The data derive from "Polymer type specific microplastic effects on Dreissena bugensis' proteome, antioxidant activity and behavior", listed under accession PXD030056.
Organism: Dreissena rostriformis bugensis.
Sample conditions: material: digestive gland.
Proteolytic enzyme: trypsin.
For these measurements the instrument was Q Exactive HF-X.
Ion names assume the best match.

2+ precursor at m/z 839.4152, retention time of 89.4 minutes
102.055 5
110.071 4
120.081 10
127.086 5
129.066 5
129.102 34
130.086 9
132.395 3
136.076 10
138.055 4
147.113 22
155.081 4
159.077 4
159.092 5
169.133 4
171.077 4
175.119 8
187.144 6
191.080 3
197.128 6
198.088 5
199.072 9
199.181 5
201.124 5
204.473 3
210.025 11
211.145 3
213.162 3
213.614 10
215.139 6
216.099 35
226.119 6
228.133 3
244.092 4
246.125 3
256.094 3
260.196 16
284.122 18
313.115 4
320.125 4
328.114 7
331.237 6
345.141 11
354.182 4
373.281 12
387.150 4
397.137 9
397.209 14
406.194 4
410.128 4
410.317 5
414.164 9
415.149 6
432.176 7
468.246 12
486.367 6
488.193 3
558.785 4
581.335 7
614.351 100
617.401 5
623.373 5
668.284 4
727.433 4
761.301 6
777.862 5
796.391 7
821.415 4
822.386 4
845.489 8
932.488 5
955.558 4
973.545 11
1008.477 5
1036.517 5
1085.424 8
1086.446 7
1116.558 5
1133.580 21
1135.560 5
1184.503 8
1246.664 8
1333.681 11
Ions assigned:
m/z 102.055: imm(E)
m/z 129.102: y1-H2O+
m/z 130.086: y1-NH3+
m/z 147.113: y1+
m/z 198.088: b2-H2O+
m/z 199.072: b2-NH3+
m/z 216.099: b2+
m/z 260.196: y2+
m/z 328.114: b3-NH3+
m/z 345.141: b3+
m/z 373.281: y3+
m/z 414.164: b4-H2O+
m/z 415.149: b4-NH3+
m/z 432.176: b4+
m/z 486.367: y4+
m/z 488.193: internal QNNM
m/z 558.785: y9-NH3++
m/z 617.401: y5+
m/z 845.489: y7+
m/z 973.545: y8+
m/z 1116.558: y9-NH3+
m/z 1133.580: y9+
m/z 1246.664: y10+
m/z 1333.681: y11+
Ranked matches:
- TNESLC[Carbamidomethyl]QNNMIILK, probability 99%
Error: -4.0 ppm
Bond coverage: 11 of 13
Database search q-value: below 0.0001
Neutral mass: 1676.816 Da
Residues the ladder does not order: T1-N2